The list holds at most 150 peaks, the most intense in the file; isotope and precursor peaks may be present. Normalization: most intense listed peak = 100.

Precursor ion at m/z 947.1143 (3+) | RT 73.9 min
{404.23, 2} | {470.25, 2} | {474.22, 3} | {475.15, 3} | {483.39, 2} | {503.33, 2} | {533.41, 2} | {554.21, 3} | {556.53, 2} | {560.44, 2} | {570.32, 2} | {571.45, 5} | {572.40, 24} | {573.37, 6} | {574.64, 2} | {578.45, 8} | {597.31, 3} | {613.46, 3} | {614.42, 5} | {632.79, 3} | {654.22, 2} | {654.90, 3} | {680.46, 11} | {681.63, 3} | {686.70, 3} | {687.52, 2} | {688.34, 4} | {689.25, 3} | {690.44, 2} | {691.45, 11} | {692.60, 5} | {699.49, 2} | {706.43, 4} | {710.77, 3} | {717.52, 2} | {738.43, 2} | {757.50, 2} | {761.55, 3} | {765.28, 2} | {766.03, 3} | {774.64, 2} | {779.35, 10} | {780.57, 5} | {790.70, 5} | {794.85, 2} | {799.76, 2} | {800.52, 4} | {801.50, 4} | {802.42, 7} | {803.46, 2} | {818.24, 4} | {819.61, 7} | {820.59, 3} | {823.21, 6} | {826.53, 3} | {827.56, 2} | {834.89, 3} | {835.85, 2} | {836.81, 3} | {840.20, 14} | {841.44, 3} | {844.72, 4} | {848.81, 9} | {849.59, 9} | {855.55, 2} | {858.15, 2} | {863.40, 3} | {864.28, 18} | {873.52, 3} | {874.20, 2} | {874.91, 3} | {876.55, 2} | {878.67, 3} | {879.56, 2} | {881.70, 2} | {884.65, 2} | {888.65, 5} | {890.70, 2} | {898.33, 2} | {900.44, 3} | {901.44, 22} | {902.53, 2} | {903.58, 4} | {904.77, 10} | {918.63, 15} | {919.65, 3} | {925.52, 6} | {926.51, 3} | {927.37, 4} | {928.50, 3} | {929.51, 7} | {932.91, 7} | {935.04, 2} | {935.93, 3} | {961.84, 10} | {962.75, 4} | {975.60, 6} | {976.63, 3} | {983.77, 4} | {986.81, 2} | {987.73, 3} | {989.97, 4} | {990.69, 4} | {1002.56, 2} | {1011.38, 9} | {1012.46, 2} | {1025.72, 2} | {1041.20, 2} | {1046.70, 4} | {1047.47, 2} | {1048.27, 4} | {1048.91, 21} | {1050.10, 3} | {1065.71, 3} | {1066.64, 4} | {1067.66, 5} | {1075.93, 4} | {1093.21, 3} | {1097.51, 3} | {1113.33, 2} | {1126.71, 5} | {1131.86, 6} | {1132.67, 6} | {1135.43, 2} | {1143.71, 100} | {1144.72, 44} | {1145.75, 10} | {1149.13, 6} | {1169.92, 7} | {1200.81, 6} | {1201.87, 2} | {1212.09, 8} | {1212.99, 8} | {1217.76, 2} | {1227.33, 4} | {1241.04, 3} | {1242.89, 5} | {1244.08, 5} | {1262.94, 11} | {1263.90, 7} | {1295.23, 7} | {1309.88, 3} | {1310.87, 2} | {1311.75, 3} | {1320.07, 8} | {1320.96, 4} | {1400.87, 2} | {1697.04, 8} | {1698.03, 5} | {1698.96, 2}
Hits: {"[+57.0215]-GSNTC[+57.0215]ELVFEDC[+57.0215]KVPAANVLSQESK": 0.55}
Observed mass: 2838.321 Da
Annotated peaks:
y5: 578.45
y6: 691.45
y8: 904.77
y10: 1046.70
y11: 1143.71
y11++: 572.40
y12: 1242.89
y17++: 961.84
y18++: 1011.38
y22++: 1262.94
y23++: 1320.07
b6: 706.43
b7: 819.61
b8: 918.63
b9: 1065.71
b11: 1309.88
b14: 1697.04
b14++: 848.81
b8-NH3: 901.44
b14-H2O++: 840.20
y6 isotope: 692.60
b7 isotope: 820.59
b8-NH3 isotope: 902.53
b8 isotope: 919.65
y11 isotope: 1144.72
y12 isotope: 1244.08
b11 isotope: 1310.87
b14 isotope: 1698.03

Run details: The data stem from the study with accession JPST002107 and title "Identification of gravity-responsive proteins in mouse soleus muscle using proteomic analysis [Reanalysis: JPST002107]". The sample originates from Mus musculus. The proteins had been digested by trypsin. The peptide ions were fragmented by CID; the mass spectrometer was LTQ Orbitrap Elite. Fragments were measured at unit resolution, so match them within 0.5 m/z.